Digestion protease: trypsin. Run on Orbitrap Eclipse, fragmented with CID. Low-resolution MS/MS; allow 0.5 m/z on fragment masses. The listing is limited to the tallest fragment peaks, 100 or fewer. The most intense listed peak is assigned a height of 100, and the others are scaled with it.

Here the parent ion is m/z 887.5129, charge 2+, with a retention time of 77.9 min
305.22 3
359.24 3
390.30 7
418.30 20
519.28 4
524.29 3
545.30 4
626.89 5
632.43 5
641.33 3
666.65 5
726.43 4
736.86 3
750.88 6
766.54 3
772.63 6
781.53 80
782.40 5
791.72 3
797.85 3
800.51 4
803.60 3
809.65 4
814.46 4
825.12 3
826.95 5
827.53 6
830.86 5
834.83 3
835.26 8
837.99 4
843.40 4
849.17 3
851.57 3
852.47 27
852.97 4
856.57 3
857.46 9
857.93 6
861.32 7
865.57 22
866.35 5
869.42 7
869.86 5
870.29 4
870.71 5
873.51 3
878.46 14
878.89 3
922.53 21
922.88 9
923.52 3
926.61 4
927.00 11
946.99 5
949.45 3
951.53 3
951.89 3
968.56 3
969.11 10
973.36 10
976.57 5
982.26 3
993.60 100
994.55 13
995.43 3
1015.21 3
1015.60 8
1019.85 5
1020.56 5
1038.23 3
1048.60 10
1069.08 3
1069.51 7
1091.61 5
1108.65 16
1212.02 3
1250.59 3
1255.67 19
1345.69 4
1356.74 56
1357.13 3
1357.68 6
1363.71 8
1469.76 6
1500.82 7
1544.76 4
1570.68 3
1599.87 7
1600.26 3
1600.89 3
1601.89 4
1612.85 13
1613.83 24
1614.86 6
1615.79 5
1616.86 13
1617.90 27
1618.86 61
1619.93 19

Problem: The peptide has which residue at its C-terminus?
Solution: R (arginine).

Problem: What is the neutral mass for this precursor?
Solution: By the relation M = (m/z − 1.00728) × 2, M is 1773.011 Da.

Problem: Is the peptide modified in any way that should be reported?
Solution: Yes, list a TMTpro tag on the N-terminus.

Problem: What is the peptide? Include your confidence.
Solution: [+304.2071]-LTFDAPVTTLHVR
Match probability: 99%

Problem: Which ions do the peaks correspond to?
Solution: 524.29 -> y4, 726.43 -> y6, 922.53 -> y8, 993.60 -> y9, 1108.65 -> y10, 1255.67 -> y11, 1356.74 -> y12, 418.30 -> b1, 519.28 -> b2, 781.53 -> b4, 852.47 -> b5, 949.45 -> b6, 1048.60 -> b7, 1363.71 -> b10, 1500.82 -> b11, 1599.87 -> b12, 976.57 -> y9-NH3, 1091.61 -> y10-NH3, 1345.69 -> b10-H2O, 390.30 -> a1, 878.46 -> precursor-H2O++, 782.40 -> b4 isotope, 994.55 -> y9 isotope